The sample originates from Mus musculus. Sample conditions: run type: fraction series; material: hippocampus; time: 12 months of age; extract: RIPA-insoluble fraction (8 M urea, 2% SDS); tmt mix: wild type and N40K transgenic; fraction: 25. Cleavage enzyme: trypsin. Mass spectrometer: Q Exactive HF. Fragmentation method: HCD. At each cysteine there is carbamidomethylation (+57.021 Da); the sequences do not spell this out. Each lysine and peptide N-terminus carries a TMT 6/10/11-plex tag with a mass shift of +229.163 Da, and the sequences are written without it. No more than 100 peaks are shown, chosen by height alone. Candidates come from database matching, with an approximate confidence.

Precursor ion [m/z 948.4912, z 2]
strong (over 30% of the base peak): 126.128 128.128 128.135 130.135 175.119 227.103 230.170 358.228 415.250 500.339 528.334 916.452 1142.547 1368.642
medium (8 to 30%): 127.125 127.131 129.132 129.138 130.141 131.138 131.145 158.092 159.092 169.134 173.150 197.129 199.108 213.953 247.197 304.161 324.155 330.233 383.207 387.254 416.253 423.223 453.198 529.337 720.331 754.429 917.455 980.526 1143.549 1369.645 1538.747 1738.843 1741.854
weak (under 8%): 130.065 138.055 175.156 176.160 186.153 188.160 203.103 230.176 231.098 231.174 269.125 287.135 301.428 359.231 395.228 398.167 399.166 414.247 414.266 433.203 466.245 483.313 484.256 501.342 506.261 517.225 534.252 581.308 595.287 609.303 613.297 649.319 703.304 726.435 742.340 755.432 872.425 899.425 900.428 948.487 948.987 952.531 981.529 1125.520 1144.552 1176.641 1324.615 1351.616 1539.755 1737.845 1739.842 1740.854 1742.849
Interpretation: QGLPEPEPVWTEER (0.99)
Elemental formula: C82[13C]4H131N20[15N]O27 | Calculated mass: 1894.9628 Da | Precursor mass error: +2.7 ppm | Cleavages seen: 10 of 13 | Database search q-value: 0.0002 | From protein: Leucine zipper protein 1 (Luzp1, Q8R4U7) | Species: Mus musculus | Order not shown by the fragments: P4-E5, P6-E7, P8-V9
Assigned peaks: 126.128 tag reporter, 127.125 tag reporter, 127.131 tag reporter, 128.128 tag reporter, 128.135 tag reporter, 129.132 tag reporter, 129.138 tag reporter, 130.135 tag reporter, 130.141 tag reporter, 131.138 tag reporter, 131.145 tag reporter, 158.092 y1-17, 159.092 W immonium, 169.134 int PV-28, 175.119 y1, 197.129 int PV, 199.108 int PE-28, 203.103 int TE-28, 227.103 int PE, 230.170 whole tag, 231.098 int TE, 231.174 whole tag iso1, 287.135 y2-17, 304.161 y2, 324.155 int PEP, 330.233 a1, 358.228 b1, 359.231 b1 iso1, 383.207 int PVW, 387.254 a2, 415.250 b2, 416.253 b2 iso1, 423.223 int PEPV, 433.203 y3, 453.198 int PEPE, 484.256 int PVWT, 500.339 a3, 501.342 a3 iso1, 517.225 y4-17, 528.334 b3, 529.337 b3 iso1, 534.252 y4, 609.303 int PEPVW, 613.297 int PVWTE, 649.319 int PEPEPV, 703.304 y5-17, 720.331 y5, 726.435 a5, 742.340 int PVWTEE, 754.429 b5, 755.432 b5 iso1, 899.425 y7-17, 900.428 y7-17 iso1, 916.452 y7, 917.455 y7 iso1, 948.487 p^2, 948.987 p^2 iso1, 952.531 a7, 980.526 b7, 981.529 b7 iso1, 1125.520 y9-17, 1142.547 y9, 1143.549 y9 iso1, 1144.552 y9 iso2, 1176.641 b9, 1351.616 y11-17, 1368.642 y11, 1369.645 y11 iso1, 1538.747 y13, 1539.755 y13 iso1